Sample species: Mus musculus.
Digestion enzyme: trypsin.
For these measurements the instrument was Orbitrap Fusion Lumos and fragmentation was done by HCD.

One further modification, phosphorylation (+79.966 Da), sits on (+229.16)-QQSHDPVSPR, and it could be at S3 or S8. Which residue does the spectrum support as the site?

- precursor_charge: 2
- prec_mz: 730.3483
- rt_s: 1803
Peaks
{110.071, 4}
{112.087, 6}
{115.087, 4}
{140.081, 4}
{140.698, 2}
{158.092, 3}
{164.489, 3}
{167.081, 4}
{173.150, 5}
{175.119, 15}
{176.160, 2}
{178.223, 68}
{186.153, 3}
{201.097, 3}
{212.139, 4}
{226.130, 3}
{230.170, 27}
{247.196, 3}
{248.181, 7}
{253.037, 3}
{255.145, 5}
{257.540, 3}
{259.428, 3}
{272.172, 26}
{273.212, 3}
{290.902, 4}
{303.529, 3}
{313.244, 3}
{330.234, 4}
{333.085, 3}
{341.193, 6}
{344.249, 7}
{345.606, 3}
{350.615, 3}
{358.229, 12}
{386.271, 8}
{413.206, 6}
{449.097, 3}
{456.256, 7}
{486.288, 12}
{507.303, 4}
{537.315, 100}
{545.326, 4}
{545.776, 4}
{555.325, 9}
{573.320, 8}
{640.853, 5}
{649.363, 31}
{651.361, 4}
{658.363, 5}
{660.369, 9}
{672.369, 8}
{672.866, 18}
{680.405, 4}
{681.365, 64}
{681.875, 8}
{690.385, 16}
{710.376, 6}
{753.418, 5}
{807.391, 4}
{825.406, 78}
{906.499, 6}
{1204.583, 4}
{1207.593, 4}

b5(2+) at 413.206, b3 at 573.320 and b5 at 825.406 will fit S8 but will not fit S3. Site assignment: S8 ((+229.16)-QQSHDPVS(+79.97)PR).

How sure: 0.99
Fragment ions: 110.071 -> immonium H, 112.087 -> immonium R-NH3, 158.092 -> y1-NH3, 175.119 -> y1, 230.170 -> tag ion, 255.145 -> y2-NH3, 272.172 -> y2, 330.234 -> a1, 341.193 -> y3-H3PO4, 358.229 -> b1, 413.206 -> b5(2+), 486.288 -> b2, 537.315 -> y5-H3PO4, 545.326 -> a3, 545.776 -> b8-H3PO4(2+), 573.320 -> b3, 681.365 -> prec-H3PO4(2+), 710.376 -> b4, 807.391 -> b5-H2O, 825.406 -> b5